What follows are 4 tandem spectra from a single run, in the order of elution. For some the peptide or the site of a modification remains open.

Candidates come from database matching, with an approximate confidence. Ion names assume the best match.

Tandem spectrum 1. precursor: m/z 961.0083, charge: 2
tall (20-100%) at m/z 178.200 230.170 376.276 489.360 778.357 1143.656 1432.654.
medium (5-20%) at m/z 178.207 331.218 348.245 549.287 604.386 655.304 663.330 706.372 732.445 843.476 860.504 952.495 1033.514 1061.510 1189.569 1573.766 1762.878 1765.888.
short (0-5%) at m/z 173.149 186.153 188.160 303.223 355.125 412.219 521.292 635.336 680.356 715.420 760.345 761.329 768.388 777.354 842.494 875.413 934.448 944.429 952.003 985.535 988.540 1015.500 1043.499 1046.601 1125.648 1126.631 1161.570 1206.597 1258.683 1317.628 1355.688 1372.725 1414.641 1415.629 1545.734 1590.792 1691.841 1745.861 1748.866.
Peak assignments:
376.276 y1 +K[+229.1629]
489.360 y2 +L
604.386 y3 +D
842.494 y5 +TH
1590.792 y12
331.218 b1 +[+229.1629]-T
1317.628 b10
1432.654 b11 +D
1545.734 b12 +L
1573.766 y12-NH3
875.413 b6-H2O
1061.510 b8-H2O
1414.641 b11-H2O
303.223 a1
952.003 parent-H2O²⁺
952.495 parent-NH3²⁺
230.170 whole tag
Top candidate: [+229.1629]-TIC[+57.0215]DSSVSTHDLK[+229.1629] [likely, 70%] or something else [unlikely, 30%]

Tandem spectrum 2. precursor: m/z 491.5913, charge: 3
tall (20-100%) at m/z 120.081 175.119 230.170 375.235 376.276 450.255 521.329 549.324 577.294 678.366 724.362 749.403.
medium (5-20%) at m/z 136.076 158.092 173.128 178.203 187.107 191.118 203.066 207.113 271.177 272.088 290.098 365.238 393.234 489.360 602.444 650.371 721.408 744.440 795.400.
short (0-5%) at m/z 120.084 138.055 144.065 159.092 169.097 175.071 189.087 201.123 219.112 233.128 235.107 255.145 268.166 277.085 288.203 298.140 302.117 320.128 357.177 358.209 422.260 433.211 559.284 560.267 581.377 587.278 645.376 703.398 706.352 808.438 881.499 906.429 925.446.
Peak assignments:
175.119 y1 +R
288.203 y2 +L
375.235 y3 +S
577.294 y5 +SD
724.362 y6 +F
795.400 y7 +A
393.234 b1 +[+229.1629]-Y
450.255 b2 +G
549.324 b3 +V
678.366 b4 +E
749.403 b5 +A
158.092 y1-NH3
271.177 y2-NH3
358.209 y3-NH3
559.284 y5-H2O
560.267 y5-NH3
706.352 y6-H2O
906.429 y8-H2O
365.238 a1
422.260 a2
521.329 a3
650.371 a4
721.408 a5
173.128 internal SL-CO
175.071 internal SD-CO
191.118 internal AF-CO
201.123 internal SL
203.066 internal SD
207.113 internal FS-CO
219.112 internal AF
235.107 internal FS
272.088 internal SDS-H2O
290.098 internal SDS
357.177 internal GVEA
120.081 imm(F)
136.076 imm(Y)
230.170 whole tag
Top candidate: [+229.1629]-YGVEAFSDSLR [confident, 99%]
Modifications: a TMT 6/10/11-plex tag on the N-terminus
Chemical formula: C63[13C]4H102N15[15N]O21
Bonds covered: 9 of 10
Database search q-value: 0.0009

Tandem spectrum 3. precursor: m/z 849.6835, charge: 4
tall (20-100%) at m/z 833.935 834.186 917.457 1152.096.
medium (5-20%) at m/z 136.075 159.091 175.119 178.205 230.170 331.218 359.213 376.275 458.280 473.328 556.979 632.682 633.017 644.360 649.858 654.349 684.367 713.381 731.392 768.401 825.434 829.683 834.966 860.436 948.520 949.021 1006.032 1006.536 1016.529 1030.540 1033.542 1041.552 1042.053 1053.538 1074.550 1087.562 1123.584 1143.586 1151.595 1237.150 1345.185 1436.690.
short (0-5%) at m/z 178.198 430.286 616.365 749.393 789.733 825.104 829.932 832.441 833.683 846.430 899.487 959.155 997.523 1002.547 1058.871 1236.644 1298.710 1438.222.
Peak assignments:
175.119 y1 +R
359.213 b1 +[+229.1629]-E
458.280 b2 +V
644.360 b3 +W
731.392 b4 +S
860.436 b5 +E
917.457 b6 +G
1030.540 b7 +L
1087.562 b8 +G
1436.690 b11 +YAD
684.367 y6-CH4SO
1298.710 y9-CH4SO
713.381 b4-H2O
331.218 a1
430.286 a2
616.365 a3
832.441 a5
1002.547 a7
833.683 parent-CH4SO⁴⁺
136.075 imm(Y)
159.091 imm(W)
230.170 whole tag
Top candidate: [+229.1629]-EVWSEGLGYADVENRVPC[+57.0215]K[+229.1629]PETVM[+15.9949]R [probable, 90%]
Modifications: a TMT 6/10/11-plex tag on the N-terminus, carbamidomethylation on C18, a TMT 6/10/11-plex tag on K19 and oxidation on M24
Chemical formula: C142[13C]8H237N37[15N]2O46S2
Bonds covered: 10 of 24
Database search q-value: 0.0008

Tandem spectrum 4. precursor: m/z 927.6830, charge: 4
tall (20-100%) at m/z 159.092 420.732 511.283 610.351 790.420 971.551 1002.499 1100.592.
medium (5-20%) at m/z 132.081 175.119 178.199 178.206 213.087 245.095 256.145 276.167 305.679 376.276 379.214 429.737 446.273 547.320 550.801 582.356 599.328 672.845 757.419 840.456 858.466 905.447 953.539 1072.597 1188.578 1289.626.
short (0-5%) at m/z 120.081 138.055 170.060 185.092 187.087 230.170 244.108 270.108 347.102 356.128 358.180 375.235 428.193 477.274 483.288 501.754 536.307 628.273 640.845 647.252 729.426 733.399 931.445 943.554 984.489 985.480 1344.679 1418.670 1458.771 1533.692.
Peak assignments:
175.119 y1 +R
276.167 y2 +T
375.235 y3 +V
446.273 y4 +A
547.320 y5 +T
733.399 y6 +W
790.420 y7 +G
905.447 y8 +D
1002.499 y9 +P
501.754 y9²⁺
1188.578 y10 +W
1289.626 y11 +T
1418.670 y12 +E
1533.692 y13 +D
511.283 b3 +[+229.1629]-SGH
256.145 b3²⁺
610.351 b4 +V
305.679 b4²⁺
757.419 b5 +F
379.214 b5²⁺
858.466 b6 +T
429.737 b6²⁺
971.551 b7 +I
1100.592 b8 +E
550.801 b8²⁺
599.328 b9²⁺ +P
1344.679 b10 +M[+15.9949]
672.845 b10²⁺
984.489 y9-H2O
985.480 y9-NH3
840.456 b6-H2O
420.732 b6-H2O²⁺
953.539 b7-H2O
477.274 b7-H2O²⁺
483.288 a3
582.356 a4
729.426 a5
943.554 a7
1072.597 a8
185.092 internal PD-CO
213.087 internal PD
244.108 internal GW
245.095 internal PM[+15.9949]
270.108 internal PDG
347.102 internal C[+57.0215]EG
358.180 internal PM[+15.9949]I
628.273 internal PDGWTA
647.252 internal PM[+15.9949]IC[+57.0215]E
120.081 imm(F)
159.092 imm(W)
230.170 whole tag
Top candidate: [+229.1629]-SGHVFTIEPM[+15.9949]IC[+57.0215]EGGWQDETWPDGWTAVTR [confident, 99%]
Modifications: a TMT 6/10/11-plex tag on the N-terminus, oxidation on M10 and carbamidomethylation on C12
Chemical formula: C162[13C]4H240N41[15N]O51S2
Bonds covered: 21 of 29
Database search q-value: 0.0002

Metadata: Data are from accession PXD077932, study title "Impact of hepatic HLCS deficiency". Species sampled: Mus musculus. Digestion of the proteins employed trypsin. The measurements used Orbitrap Fusion Lumos as the mass spectrometer and HCD for fragmentation.